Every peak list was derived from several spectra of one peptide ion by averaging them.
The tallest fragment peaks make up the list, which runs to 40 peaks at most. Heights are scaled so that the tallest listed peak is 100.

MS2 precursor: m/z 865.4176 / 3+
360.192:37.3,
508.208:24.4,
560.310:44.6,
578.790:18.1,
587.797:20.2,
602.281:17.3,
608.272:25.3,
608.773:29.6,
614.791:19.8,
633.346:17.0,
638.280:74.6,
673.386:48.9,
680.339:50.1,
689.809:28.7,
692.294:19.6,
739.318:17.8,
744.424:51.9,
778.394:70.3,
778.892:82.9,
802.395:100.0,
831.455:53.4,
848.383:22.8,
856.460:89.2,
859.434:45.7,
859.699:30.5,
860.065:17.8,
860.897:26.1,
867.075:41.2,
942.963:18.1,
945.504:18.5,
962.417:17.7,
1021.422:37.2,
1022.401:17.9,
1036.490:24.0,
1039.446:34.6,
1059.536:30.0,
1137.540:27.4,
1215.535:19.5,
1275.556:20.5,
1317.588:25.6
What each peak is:
- 360.19: y3+ +GQR
- 560.31: y5+ +TV
- 673.39: y6+ +L
- 744.42: y7+ +A
- 831.46: y8+ +S
- 945.50: y9+ +N
- 1059.54: y10+ +N
- 680.34: y12++ +WN
- 778.39: y14++ +PV
- 942.96: y18++
- 508.21: b4+
- 1039.45: b10+
- 578.79: y11-NH3++
- 692.29: b6-H2O+
- 1021.42: b10-H2O+
- 1022.40: b10-NH3+
- 859.70: p-NH3+++
- 778.89: y14++ isotope
Possible identities:
- SSFWTTNSGAPVWNNNSALTVGQR 90%
PTMs: none
Chemical formula: C113H168N34O37
Theoretical neutral mass: 2593.2310 Da
Explained intensity: 49%
From protein: Catalase isozyme 1 (CAT1, P18122)
Residues: 14-37

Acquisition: The sample is from Zea mays. Fragmented by CID.